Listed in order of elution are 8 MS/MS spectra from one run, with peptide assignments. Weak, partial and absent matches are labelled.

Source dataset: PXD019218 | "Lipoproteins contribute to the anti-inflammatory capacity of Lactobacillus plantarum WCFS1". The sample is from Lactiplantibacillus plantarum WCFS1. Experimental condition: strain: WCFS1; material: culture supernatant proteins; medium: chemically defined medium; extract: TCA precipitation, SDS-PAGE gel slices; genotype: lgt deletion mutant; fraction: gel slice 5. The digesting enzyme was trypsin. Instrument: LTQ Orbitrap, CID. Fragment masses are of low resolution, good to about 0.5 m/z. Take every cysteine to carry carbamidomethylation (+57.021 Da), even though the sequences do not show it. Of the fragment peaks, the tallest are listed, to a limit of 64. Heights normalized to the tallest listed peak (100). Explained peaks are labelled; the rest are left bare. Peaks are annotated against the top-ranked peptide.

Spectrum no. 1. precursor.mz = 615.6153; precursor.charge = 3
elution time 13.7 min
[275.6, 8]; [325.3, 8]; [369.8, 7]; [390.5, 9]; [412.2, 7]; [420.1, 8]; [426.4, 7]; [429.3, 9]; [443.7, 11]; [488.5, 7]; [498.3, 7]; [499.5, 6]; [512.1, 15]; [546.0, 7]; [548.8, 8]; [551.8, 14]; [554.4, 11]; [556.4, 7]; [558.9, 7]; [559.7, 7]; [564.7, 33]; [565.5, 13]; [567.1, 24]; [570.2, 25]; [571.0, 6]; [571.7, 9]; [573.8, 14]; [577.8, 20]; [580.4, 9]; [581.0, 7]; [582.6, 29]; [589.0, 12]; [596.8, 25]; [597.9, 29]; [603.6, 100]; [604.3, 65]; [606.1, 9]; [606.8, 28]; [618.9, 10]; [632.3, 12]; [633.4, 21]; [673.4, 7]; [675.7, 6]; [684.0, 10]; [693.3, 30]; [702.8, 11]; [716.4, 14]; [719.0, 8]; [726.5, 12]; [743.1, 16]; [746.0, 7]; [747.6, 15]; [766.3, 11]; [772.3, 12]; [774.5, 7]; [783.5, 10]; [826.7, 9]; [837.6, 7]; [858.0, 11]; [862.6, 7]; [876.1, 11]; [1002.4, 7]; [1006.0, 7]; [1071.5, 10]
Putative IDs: no peptide assigned

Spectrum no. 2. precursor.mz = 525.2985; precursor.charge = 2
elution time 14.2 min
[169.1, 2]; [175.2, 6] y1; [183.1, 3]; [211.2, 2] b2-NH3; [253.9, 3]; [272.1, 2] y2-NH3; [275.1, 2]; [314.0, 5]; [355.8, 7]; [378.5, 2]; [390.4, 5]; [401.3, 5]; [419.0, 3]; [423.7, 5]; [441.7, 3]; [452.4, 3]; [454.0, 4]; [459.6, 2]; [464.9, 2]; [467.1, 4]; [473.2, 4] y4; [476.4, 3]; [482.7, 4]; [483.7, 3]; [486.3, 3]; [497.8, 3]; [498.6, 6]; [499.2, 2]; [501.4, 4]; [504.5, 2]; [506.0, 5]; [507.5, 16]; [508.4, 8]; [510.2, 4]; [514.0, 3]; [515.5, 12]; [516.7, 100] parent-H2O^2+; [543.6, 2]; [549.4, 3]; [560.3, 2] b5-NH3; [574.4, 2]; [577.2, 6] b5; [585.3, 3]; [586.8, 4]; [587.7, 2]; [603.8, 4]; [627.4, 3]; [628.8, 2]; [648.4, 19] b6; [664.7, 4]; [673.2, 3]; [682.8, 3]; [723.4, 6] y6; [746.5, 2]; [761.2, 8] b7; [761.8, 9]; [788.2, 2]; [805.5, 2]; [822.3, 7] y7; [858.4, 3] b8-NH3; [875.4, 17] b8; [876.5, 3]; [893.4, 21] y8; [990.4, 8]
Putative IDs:
1) RAVSYALNR	0.98
Molecular formula: C45H76N16O13 | Calculated monoisotopic mass: 1048.5778 Da

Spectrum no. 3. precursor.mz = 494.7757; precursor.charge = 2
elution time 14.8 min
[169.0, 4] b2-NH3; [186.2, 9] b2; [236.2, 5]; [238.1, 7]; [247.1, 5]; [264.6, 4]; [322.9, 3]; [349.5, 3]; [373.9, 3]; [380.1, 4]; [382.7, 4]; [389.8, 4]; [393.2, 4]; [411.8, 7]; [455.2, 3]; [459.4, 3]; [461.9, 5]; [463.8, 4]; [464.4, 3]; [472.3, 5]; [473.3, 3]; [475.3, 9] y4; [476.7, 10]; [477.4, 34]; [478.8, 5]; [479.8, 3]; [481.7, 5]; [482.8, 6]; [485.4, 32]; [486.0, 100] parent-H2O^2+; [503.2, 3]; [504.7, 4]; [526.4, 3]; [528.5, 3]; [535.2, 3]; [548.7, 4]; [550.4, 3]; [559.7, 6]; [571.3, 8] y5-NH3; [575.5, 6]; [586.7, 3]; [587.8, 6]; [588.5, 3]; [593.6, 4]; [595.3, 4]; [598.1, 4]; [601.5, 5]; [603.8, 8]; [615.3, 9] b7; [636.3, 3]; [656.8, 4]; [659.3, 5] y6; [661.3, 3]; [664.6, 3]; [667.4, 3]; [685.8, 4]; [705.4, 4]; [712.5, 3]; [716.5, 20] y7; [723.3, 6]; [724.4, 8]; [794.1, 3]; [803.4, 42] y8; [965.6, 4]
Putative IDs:
1) GQSGAITNLK	0.90
Molecular formula: C41H73N13O15 | Calculated monoisotopic mass: 987.5349 Da

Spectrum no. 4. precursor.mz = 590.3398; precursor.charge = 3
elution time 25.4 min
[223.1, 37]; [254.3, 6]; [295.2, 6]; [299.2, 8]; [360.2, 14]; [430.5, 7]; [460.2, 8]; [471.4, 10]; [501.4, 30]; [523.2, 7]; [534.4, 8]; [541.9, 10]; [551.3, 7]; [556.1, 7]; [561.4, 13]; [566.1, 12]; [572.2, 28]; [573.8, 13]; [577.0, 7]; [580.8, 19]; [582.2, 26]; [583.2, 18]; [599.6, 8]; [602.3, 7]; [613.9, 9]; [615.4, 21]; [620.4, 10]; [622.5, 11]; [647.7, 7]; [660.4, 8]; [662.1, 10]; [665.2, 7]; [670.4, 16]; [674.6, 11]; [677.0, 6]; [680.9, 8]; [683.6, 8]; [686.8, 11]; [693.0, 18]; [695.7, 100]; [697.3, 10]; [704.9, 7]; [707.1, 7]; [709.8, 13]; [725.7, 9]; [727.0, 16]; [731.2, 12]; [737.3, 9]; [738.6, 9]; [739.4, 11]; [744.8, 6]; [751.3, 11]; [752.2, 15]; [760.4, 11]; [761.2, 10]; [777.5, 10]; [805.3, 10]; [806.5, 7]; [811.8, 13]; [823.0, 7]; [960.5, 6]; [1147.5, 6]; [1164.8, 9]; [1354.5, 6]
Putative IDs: unidentified

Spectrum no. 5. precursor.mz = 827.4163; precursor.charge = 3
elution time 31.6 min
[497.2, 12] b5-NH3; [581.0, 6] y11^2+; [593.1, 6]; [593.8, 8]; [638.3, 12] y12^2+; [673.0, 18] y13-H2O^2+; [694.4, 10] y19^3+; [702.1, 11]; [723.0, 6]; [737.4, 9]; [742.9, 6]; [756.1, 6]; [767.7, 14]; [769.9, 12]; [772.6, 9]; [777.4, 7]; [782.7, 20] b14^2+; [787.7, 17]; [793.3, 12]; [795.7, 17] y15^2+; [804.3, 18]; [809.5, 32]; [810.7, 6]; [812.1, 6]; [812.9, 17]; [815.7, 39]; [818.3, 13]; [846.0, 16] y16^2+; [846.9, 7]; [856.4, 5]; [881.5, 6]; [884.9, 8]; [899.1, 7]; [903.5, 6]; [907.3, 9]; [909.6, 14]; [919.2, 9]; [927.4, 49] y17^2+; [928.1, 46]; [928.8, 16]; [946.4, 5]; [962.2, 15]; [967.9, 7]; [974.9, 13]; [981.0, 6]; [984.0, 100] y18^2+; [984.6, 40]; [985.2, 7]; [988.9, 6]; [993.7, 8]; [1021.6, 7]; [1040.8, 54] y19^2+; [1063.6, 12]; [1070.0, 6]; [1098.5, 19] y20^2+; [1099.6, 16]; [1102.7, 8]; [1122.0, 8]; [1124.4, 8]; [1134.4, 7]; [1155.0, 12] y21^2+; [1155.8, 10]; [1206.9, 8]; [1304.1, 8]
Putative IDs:
1) NGNDIIYTQVSDSRGTGAGWQLK	0.98
Molecular formula: C106H166N32O37 | Calculated monoisotopic mass: 2479.2092 Da

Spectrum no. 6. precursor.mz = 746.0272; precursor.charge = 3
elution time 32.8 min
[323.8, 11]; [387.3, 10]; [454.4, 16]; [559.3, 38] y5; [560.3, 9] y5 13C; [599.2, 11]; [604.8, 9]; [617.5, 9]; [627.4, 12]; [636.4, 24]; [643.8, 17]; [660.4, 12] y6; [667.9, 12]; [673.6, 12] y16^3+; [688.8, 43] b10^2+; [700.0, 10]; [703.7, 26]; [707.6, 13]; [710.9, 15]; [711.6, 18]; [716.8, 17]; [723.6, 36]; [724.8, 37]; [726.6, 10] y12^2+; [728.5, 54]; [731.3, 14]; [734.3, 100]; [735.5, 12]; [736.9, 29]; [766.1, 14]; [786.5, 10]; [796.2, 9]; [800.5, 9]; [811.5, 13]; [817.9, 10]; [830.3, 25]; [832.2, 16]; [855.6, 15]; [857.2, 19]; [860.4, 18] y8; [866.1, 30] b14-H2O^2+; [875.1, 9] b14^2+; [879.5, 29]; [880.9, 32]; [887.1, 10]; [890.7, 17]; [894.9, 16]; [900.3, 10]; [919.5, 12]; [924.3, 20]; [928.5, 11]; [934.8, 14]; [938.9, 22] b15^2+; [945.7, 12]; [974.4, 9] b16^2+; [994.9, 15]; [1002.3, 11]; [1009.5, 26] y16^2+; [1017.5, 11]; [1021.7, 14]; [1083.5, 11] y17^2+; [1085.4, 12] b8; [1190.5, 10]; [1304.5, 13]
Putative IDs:
1) AFYQQFYHYQLSTAQANR	0.90
Molecular formula: C103H142N28O29 | Calculated monoisotopic mass: 2235.0498 Da

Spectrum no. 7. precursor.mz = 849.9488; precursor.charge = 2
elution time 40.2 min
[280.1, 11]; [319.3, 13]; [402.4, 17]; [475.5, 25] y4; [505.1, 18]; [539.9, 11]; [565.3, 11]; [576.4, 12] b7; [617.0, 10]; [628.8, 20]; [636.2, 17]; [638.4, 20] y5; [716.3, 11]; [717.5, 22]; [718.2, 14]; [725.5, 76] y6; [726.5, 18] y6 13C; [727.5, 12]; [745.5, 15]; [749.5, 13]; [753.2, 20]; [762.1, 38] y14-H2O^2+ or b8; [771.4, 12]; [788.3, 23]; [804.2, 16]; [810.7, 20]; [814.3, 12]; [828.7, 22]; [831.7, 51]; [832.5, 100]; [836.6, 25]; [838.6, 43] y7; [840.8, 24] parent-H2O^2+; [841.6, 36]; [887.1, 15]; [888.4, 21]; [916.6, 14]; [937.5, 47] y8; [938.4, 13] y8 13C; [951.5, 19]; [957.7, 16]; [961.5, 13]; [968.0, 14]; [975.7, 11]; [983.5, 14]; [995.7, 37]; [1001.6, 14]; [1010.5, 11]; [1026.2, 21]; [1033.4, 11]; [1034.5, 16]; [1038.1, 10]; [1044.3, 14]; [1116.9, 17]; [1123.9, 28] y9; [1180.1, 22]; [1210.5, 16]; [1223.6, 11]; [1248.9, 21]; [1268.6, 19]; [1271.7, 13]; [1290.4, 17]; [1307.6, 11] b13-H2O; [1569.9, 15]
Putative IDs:
1) ASSSVGSWVISYTNLK	0.95
Molecular formula: C76H119N19O25 | Calculated monoisotopic mass: 1697.8625 Da

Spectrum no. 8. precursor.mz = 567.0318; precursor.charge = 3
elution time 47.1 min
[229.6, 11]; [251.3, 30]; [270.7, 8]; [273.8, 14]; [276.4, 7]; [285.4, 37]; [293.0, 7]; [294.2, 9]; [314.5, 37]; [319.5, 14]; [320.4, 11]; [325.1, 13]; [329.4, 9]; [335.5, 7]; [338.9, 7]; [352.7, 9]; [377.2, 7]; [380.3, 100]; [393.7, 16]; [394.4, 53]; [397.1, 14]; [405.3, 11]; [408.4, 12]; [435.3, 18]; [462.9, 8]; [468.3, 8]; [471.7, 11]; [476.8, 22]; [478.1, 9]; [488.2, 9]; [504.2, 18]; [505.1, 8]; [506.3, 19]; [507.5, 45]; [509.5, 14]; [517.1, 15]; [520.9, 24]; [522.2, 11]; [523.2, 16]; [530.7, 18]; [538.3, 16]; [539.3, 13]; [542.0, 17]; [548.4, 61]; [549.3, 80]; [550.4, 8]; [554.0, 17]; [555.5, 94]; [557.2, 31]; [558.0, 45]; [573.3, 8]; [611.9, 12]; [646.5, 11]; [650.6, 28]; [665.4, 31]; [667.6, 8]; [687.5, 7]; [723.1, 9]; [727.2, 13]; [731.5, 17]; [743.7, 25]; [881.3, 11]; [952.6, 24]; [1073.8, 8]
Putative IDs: no reliable match